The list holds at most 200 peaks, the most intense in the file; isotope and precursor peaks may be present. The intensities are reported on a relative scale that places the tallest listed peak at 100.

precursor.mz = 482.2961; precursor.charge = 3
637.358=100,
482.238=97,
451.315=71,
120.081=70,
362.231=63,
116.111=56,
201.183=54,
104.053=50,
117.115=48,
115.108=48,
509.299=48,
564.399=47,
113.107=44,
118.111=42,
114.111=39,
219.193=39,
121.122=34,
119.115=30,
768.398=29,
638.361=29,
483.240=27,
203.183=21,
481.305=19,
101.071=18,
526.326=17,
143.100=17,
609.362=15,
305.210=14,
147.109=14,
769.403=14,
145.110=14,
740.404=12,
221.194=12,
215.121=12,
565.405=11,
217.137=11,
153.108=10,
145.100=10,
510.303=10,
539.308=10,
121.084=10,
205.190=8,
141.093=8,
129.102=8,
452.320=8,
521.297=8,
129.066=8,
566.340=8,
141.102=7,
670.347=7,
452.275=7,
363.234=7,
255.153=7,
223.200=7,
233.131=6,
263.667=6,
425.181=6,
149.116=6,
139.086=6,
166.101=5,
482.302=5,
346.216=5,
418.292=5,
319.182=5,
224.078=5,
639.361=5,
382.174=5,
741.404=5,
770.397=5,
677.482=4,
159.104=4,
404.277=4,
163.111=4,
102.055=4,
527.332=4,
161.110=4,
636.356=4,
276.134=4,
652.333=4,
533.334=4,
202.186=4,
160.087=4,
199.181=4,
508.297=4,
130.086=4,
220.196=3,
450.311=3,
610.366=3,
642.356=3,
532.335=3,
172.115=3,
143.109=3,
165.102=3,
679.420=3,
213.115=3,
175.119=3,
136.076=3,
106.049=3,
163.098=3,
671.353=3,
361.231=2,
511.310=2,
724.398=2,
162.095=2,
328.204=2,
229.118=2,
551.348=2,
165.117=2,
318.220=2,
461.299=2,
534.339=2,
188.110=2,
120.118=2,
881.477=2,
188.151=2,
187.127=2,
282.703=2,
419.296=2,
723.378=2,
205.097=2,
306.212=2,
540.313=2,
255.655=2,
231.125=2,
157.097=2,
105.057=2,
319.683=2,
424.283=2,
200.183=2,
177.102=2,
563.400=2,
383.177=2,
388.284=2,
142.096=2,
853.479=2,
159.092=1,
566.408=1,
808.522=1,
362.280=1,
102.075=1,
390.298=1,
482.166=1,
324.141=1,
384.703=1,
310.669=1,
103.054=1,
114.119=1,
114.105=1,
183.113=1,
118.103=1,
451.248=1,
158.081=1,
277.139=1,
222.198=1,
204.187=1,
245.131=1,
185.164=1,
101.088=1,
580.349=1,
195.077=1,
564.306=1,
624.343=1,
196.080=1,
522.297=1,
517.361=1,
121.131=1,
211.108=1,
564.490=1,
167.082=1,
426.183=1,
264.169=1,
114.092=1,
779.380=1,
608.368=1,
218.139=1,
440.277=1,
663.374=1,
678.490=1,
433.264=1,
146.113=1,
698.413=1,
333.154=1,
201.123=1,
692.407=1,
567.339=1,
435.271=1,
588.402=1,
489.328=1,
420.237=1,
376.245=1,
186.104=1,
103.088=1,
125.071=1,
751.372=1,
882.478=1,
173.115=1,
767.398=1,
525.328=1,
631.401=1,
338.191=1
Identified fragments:
451.315 → y1
564.399 → y2
282.703 → y2 2+
677.482 → y3
808.522 → y4
362.231 → b1
509.299 → b2
637.358 → b3
768.398 → b4
881.477 → b5
751.372 → b4-NH3
609.362 → a3
740.404 → a4
853.479 → a5
217.137 → internal MI-CO
245.131 → internal MI
276.134 → internal FQ
101.071 → Imm-Q
104.053 → Imm-M
305.210 → intact tag
113.107 → tag reporter
114.105 → tag reporter
114.111 → tag reporter
114.119 → tag reporter
115.108 → tag reporter
116.111 → tag reporter
117.115 → tag reporter
118.103 → tag reporter
118.111 → tag reporter
119.115 → tag reporter
120.118 → tag reporter
121.122 → tag reporter
102.075 → Imm-Q iso1
105.057 → Imm-M iso1
218.139 → internal MI-CO iso1
277.139 → internal FQ iso1
306.212 → intact tag iso1
363.234 → b1 iso1
452.320 → y1 iso1
510.303 → b2 iso1
511.310 → b2 iso2
565.405 → y2 iso1
566.408 → y2 iso2
610.366 → a3 iso1
638.361 → b3 iso1
639.361 → b3 iso2
678.490 → y3 iso1
741.404 → a4 iso1
769.403 → b4 iso1
882.478 → b5 iso1
Best hit: [iTRAQ8plex]-GFQMILK[iTRAQ8plex], probability 0.99
Mods: an iTRAQ 8-plex tag on the N-terminus and an iTRAQ 8-plex tag on K7; Chemical formula: C53[13C]14H113N15[15N]2O15S; Precursor error: -4.7 ppm; Source protein: ATP synthase subunit beta (atpD, B0JFM7); Position in protein: 446-452; Neutral mass: 1443.866 Da; Residues whose order the peaks leave open: none

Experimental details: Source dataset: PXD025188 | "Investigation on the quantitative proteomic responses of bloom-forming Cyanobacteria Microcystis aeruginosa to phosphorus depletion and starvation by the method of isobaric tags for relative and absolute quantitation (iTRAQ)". Biological source: Microcystis aeruginosa. Conditions of this sample: strain: FACHB-905; material: cells; medium: BG-11 with varied phosphorus; time: 7 days; mixed conditions: phosphorus 5.4 mg/L (2 replicates), 0.054 mg/L (3 replicates), 0 mg/L (3 replicates); fraction: SCX fraction 7. Digestion was done with trypsin. Mass spectrometer Q Exactive HF, fragmentation HCD.